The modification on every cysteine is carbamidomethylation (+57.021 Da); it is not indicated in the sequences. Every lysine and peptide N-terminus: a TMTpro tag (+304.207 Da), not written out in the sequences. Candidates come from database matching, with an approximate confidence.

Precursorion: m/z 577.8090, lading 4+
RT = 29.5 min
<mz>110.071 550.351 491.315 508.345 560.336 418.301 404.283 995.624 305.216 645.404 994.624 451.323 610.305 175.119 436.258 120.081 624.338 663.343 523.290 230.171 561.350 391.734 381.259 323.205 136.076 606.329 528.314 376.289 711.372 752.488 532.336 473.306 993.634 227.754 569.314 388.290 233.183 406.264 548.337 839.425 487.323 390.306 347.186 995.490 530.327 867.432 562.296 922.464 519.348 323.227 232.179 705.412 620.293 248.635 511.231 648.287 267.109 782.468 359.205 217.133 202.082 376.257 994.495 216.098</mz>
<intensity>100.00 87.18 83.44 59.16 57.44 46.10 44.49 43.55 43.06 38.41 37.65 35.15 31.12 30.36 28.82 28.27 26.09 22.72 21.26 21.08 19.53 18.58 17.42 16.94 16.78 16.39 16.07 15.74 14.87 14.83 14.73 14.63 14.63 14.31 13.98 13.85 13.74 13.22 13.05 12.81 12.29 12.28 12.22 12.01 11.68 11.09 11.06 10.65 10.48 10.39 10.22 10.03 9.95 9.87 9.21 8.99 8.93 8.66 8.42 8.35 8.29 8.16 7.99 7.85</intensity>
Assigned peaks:
mz,ion
451.323,y1
508.345,y2
645.404,y3
323.205,y3++
782.468,y4
391.734,y4++
562.296,y12+++
436.258,b1
523.290,b2
624.338,b3
711.372,b4
839.425,b5
491.315,y2-NH3
569.314,y7-H2O++
606.329,b3-H2O
511.231,int(PFEH)
110.071,Imm-H
120.081,Imm-F
305.216,whole tag
Call: MSTSQNSIPFEHHGK
Posterior probability: 99%
PTMs: only the fixed ones
Molecular formula: C88[13C]14H160N24[15N]4O30S
Calculated monoisotopic mass: 2307.1927 Da
Precursor mass error: +6.1 ppm
Share of listed intensity explained: 41%
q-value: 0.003
Organism: Homo sapiens
Precursor neutral mass: 2307.207 Da

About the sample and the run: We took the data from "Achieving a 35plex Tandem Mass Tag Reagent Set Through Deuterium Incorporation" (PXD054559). This sample is of Homo sapiens origin. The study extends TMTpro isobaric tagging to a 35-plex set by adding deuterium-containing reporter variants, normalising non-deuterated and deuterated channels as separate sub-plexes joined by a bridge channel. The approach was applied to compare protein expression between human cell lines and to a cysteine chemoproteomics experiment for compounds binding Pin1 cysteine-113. The sample: material: cells. For digestion, trypsin was used. MS/MS fragmentation: HCD.